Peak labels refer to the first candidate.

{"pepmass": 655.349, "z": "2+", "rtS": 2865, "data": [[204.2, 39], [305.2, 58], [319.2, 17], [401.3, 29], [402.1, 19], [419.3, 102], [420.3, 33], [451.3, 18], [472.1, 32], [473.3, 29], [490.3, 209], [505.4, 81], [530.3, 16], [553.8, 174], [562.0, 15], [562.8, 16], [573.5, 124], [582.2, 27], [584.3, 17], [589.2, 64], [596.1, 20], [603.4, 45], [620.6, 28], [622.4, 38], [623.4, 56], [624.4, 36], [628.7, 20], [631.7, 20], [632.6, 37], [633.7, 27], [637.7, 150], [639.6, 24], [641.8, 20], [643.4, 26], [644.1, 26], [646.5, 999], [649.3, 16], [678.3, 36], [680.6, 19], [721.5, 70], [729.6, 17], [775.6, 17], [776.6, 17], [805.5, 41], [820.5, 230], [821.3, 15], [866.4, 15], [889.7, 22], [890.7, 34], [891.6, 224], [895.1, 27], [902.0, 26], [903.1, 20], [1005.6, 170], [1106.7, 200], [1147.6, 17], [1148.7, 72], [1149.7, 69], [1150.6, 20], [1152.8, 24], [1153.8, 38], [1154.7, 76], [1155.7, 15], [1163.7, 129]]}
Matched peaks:
204.2: y(2) +GQ
305.2: y(3) +T
419.3: y(4) +N
490.3: y(5) +A
805.5: y(8) +DTV
505.4: b(2) +[+304.2071]-SI
721.5: b(4) +DT
820.5: b(5) +V
891.6: b(6) +A
1005.6: b(7) +N
1106.7: b(8) +T
1163.7: b(9) +G
401.3: y(4)-H2O
603.4: b(3)-NH3
646.5: precursor-H2O++
420.3: y(4) M+1
Sequence: [+304.2071]-SIDTVANTGQ
ID confidence: 0.99
Mods: a TMTpro tag on the N-terminus | Molecular formula: C48[13C]7H93N13[15N]2O21 | Theoretical neutral mass: 1308.6846 Da | Backbone bonds with an ion: 7 of 9 | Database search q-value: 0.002 | Species: Streptomyces venezuelae | Cleavage: one end was not made by the enzyme | Stretches of unproven order: S1-I2, D3-T4

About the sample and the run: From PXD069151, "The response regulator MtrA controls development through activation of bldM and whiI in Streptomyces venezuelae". The sample comes from Streptomyces venezuelae. Enzyme: trypsin. Measured on Orbitrap Eclipse (CID). Fragment masses are of low resolution, good to about 0.5 m/z.